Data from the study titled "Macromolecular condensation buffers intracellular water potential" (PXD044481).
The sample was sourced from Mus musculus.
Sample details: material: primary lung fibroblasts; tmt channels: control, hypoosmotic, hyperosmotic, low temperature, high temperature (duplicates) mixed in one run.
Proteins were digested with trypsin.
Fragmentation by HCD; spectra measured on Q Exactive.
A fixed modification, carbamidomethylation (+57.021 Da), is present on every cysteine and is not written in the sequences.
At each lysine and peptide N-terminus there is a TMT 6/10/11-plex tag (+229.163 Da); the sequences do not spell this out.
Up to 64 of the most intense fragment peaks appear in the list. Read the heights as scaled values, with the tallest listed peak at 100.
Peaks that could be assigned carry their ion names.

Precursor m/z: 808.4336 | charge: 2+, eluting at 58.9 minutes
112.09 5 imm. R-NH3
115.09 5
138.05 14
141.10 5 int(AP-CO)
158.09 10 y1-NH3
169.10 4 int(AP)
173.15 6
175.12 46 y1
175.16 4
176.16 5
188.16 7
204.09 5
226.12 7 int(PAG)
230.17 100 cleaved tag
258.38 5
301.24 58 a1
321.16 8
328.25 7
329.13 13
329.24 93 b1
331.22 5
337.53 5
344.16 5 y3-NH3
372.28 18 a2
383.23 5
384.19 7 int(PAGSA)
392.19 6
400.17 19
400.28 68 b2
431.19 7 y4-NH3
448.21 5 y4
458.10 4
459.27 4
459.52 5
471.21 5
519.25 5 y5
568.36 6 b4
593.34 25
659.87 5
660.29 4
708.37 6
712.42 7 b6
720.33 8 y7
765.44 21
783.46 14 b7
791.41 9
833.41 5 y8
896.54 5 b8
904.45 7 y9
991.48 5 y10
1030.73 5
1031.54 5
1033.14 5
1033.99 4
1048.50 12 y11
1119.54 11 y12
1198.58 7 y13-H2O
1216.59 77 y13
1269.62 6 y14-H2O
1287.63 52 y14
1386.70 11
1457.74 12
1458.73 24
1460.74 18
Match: VAPAGSAISNASGER (confident, 99%)
Molecular formula: C64[13C]4H115N20[15N]O24
Monoisotopic mass: 1614.8528 Da
Share of listed intensity explained: 69%
Bonds covered: 11 of 14
From protein: E3 ubiquitin-protein ligase MIB1 (Mib1, Q80SY4)
Neutral mass: 1614.853 Da
Residues the ladder does not order: S9-N10, S12-E14